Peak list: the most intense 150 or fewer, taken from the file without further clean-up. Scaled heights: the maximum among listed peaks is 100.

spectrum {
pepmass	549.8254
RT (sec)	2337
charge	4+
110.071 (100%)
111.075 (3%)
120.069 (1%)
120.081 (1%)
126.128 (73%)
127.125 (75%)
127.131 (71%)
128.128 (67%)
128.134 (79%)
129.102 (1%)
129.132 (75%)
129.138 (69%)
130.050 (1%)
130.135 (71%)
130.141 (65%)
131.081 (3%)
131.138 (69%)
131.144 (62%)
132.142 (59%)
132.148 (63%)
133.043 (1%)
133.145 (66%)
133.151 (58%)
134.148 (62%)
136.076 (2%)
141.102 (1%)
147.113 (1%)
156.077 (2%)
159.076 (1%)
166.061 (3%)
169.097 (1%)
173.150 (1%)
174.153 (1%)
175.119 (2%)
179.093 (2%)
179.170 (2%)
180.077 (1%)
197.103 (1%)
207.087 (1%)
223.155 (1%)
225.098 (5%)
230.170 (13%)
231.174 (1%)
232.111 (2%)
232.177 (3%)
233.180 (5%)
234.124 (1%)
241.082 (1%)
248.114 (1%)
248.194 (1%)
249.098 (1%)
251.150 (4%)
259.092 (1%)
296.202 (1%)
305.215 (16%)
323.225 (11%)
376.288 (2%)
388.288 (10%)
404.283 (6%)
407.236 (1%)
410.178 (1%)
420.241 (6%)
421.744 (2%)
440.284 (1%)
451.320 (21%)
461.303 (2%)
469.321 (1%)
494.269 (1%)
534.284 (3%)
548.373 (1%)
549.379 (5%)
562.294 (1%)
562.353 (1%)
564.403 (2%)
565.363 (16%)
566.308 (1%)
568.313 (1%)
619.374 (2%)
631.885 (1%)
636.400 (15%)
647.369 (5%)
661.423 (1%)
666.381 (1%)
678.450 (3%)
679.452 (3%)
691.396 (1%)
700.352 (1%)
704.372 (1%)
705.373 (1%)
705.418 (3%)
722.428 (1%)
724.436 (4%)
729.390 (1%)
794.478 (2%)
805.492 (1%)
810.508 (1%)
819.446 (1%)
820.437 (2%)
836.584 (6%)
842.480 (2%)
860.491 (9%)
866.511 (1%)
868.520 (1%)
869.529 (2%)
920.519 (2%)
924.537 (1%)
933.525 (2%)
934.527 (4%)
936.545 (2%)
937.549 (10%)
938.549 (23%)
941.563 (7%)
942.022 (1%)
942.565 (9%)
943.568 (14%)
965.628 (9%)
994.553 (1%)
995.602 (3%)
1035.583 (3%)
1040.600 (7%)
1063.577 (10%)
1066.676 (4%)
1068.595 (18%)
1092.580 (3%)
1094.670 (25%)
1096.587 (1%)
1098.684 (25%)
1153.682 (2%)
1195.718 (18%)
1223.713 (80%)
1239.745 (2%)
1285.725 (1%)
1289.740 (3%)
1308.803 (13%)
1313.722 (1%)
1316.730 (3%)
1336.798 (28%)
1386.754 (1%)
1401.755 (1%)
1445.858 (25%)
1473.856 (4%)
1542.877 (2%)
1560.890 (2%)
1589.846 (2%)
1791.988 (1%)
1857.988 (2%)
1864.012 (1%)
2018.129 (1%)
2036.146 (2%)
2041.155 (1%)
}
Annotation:
Imm-H	110.071
b5	1223.713
tag reporter	128.134
tag reporter	127.125
tag reporter	129.132
tag reporter	126.128
tag reporter	127.131
tag reporter	130.135
tag reporter	129.138
tag reporter	131.138
tag reporter	128.128
tag reporter	133.145
tag reporter	130.141
tag reporter	132.148
tag reporter	131.144
tag reporter	134.148
tag reporter	132.142
tag reporter	133.151
b6	1336.798
b4	1094.670
a7	1445.858
y1	451.320
a5	1195.718
tag ion	305.215
y2	565.363
y3	636.400
a6	1308.803
b3	965.628
y5	860.491
b1	404.283
b2	836.584
int HS	225.098
a4	1066.676
b7	1473.856
int IH	251.150
Imm-H isotope	111.075
y4-H2O	705.418
int SA-CO	131.081
int K[TMTpro]EEE	820.437
y3-NH3	619.374
a1	376.288
y5-H2O 2+	421.744
b8-H2O	1542.877
y5-H2O	842.480
b8	1560.890
int EE	259.092
int K[TMTpro]E	562.353
int SA	159.076
int HS-H2O	207.087
int K[TMTpro]EE	691.396
int EE-H2O	241.082
int IH-CO	223.155
int HS-CO	197.103
int HSAN	410.178
Rank 1: [TMTpro]-VK[TMTpro]EEEIHSANK[TMTpro]
Chance of being right: 0.99
Chemical formula: C78[13C]21H165N19[15N]6O29 | Error: -0.3 ppm | Intensity explained: 83% | Bond coverage: 10 of 10 | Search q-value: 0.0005 | Protein's organism: Rattus norvegicus | Neutral mass: 2195.272 Da

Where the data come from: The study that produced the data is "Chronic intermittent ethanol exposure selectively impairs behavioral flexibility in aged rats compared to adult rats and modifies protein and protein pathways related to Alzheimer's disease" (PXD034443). Sample from Rattus norvegicus. The proteins had been digested by trypsin. Instrument for these spectra: Q Exactive HF.